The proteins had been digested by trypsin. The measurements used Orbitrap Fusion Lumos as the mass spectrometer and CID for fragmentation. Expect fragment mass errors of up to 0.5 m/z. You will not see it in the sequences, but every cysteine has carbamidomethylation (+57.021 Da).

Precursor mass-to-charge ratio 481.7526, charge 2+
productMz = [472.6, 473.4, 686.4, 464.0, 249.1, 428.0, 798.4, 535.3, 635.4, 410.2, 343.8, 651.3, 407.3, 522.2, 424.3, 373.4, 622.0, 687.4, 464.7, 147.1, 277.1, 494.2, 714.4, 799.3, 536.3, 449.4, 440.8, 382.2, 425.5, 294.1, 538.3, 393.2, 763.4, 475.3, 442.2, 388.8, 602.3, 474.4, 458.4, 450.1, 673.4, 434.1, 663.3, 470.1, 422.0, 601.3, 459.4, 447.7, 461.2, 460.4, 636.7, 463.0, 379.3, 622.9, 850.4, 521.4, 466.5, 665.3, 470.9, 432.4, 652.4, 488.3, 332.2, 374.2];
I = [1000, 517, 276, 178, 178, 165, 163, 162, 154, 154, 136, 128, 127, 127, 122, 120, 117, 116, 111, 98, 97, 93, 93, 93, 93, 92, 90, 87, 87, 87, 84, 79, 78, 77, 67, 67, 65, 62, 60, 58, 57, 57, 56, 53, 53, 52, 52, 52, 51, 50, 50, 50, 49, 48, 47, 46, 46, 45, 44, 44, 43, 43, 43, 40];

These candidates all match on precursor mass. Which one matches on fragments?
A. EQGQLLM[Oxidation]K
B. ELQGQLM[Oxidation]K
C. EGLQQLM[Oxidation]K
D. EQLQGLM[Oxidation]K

EGLQQLM[Oxidation]K, listed as C.

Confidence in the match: 99%
Marked peaks: y(1) (147.1), y(2) (294.1), y(3) (407.3), y(4) (535.3), y(5) (663.3), y(5)²⁺ (332.2), y(6)²⁺ (388.8), b(4) (428.0), y(2)-NH3 (277.1), b(4)-H2O (410.2), b(5)-H2O (538.3), b(6)-H2O (651.3), b(7)-H2O (798.4), parent-H2O²⁺ (472.6)